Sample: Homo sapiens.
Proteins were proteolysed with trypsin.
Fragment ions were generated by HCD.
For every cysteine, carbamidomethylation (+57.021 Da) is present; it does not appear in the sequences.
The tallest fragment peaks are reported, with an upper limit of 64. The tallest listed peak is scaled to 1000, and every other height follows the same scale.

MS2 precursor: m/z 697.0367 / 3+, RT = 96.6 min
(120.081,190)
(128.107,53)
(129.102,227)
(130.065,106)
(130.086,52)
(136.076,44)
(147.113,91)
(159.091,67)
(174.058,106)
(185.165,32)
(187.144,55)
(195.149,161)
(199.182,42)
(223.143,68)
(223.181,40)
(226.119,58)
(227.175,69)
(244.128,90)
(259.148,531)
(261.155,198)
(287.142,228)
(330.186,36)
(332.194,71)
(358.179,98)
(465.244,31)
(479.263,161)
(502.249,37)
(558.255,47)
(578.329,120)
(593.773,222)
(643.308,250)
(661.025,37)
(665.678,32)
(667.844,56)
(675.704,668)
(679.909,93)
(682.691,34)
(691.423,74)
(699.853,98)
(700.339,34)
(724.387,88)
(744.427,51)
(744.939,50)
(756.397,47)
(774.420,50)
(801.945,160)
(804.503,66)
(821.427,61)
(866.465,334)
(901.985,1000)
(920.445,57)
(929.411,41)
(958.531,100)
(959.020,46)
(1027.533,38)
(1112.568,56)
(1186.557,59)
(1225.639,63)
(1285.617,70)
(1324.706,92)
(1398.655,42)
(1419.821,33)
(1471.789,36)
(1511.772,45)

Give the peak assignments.
immonium F 120.081
y1-H2O 129.102
y1-NH3 130.086
y1 147.113
b1 174.058
int LL-CO 199.182
int LL 227.175
y2-NH3 244.128
a2 259.148
y2 261.155
b2 287.142
a3 330.186
y3 332.194
b3 358.179
y4 479.263
b9²⁺ 558.255
y5 578.329
b10²⁺ 593.773
b11²⁺ 643.308
y12²⁺ 679.909
y6 691.423
b12²⁺ 699.853
y13²⁺ 744.427
b13²⁺ 756.397
y14²⁺ 801.945
y7 804.503
y15²⁺ 866.465
y16²⁺ 901.985
y17²⁺ 958.531
b11 1285.617
b13 1511.772

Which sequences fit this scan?
1. (+42.01)-MLAEDELRDAVLLVFANK | very strong

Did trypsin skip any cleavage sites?
1, after R8.

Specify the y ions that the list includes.
y1, y2, y3, y4, y5, y6, y7, y12, y13, y14, y15, y16 and y17.

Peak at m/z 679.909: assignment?
m/z 679.909 is y12²⁺: the last 12 residues (LRDAVLLVFANK), charge 2+.

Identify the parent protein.
ADP-ribosylation factor 1 (ARF1, P84077), residues 110 to 127 (not unique: other genes encoding it, 1).